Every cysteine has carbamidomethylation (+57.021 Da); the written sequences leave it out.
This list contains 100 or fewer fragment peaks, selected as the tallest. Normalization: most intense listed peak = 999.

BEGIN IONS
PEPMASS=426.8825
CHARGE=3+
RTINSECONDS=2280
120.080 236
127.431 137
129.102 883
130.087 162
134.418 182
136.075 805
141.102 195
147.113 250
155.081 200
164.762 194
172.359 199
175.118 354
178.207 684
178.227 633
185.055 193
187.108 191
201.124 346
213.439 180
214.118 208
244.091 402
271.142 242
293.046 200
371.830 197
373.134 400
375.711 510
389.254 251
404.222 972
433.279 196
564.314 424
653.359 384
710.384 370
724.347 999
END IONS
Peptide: NEEVPGYTK(gg)K
Assignment confidence: 99%
Elemental formula: C55H87N15O20; Precursor mass error: +0.4 ppm; Explained intensity: 41%; Bond coverage: 7 of 9; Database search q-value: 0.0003; Organism: Homo sapiens; Measured neutral mass: 1277.626 Da
Assignments: 147.113 [y1] | 389.254 [y2] | 653.359 [y4] | 710.384 [y5] | 404.222 [y6²⁺] | 244.091 [b2] | 373.134 [b3] | 129.102 [y1-H2O] | 130.087 [y1-NH3] | 136.075 [Y immonium]

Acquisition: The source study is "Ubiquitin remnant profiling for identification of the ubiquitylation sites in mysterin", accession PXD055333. Biological source: Homo sapiens. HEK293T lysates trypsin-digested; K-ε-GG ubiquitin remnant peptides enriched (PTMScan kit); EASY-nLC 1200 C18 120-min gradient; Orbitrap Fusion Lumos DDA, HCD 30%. Recorded for this sample: strain: HEK293T; material: cells; genotype: mysterin RING finger mutant (H4014N) overexpression; extract: K-ε-GG ubiquitin remnant peptide enrichment. The peptides result from digestion with trypsin. The mass spectrometer used was Orbitrap Fusion Lumos, with HCD as the fragmentation method.